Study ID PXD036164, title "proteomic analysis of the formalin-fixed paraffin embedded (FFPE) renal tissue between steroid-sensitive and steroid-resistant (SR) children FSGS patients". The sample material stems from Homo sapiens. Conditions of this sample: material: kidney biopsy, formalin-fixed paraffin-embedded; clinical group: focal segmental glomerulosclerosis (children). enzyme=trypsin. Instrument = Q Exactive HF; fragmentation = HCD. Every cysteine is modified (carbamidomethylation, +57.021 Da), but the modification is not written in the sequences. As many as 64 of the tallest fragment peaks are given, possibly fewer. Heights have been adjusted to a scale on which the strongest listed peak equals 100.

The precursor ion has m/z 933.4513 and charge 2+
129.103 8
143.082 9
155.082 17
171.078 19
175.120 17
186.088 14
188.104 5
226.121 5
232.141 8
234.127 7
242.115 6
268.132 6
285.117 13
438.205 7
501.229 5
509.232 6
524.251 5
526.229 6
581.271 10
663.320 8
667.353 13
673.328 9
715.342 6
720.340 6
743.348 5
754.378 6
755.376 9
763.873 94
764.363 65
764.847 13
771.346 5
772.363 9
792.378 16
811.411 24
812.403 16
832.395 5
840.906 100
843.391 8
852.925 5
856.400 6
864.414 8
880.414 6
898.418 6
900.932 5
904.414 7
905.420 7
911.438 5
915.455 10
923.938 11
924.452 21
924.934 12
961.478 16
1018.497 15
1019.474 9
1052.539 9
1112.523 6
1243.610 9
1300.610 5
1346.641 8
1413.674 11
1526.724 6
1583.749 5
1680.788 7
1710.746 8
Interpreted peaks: 175.120 -> y1, 232.141 -> y2, 524.251 -> y4, 581.271 -> y5, 864.414 -> y8, 961.478 -> y9, 1018.497 -> y10, 1243.610 -> y12, 1413.674 -> y14, 1526.724 -> y15, 763.873 -> y15^2+, 1583.749 -> y16, 792.378 -> y16^2+, 1680.788 -> y17, 840.906 -> y17^2+, 186.088 -> b2, 720.340 -> b8, 905.420 -> b10, 832.395 -> y17-NH3^2+, 924.452 -> precursor-H2O^2+, 924.934 -> precursor-NH3^2+, 143.082 -> internal GP(ox)-CO, 155.082 -> internal PG, 171.078 -> internal GP(ox), 226.121 -> internal QP, 268.132 -> internal PGP(ox)
Ranked matches:
#1 GQPGP(ox)P(ox)GPQGPP(ox)GIGYEGR (0.70)
#2 something else (0.30)
Neutral mass: 1864.888 Da